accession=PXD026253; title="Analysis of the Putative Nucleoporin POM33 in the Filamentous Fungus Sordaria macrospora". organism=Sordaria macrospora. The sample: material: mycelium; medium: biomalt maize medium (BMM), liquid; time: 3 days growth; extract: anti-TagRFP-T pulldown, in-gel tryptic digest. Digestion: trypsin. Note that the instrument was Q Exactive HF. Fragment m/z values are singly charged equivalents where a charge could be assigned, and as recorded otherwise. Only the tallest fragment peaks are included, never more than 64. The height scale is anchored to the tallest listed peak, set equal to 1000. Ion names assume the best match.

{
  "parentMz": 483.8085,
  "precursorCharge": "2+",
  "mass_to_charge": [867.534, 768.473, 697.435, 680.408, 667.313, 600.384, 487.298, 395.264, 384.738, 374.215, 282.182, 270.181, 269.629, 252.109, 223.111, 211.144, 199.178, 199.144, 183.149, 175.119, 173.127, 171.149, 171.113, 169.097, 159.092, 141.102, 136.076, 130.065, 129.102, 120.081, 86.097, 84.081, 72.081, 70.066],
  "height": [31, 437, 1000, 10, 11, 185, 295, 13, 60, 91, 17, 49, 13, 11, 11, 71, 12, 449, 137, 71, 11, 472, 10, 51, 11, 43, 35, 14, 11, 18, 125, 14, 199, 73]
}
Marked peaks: 70.066 = imm. P; 72.081 = imm. V; 86.097 = imm. L/I; 141.102 = internal AP-CO; 169.097 = internal AP; 171.113 = internal VA; 171.149 = a2; 175.119 = y1; 183.149 = internal PI-CO; 199.144 = b2; 211.144 = internal PI; 270.181 = b3; 282.182 = internal API; 374.215 = y3; 384.738 = y7++; 395.264 = internal APIL; 487.298 = y4; 600.384 = y5; 680.408 = y6-NH3; 697.435 = y6; 768.473 = y7; 867.534 = y8
Matches:
1. VVAPILAQR - near certain
Modifications: none | Chemical formula: C44H79N13O11 | Precursor mass error: +0.3 ppm | Bond coverage: 7 of 8 | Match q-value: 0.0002 | Organism: Sordaria macrospora | Stretches of unproven order: A7-Q8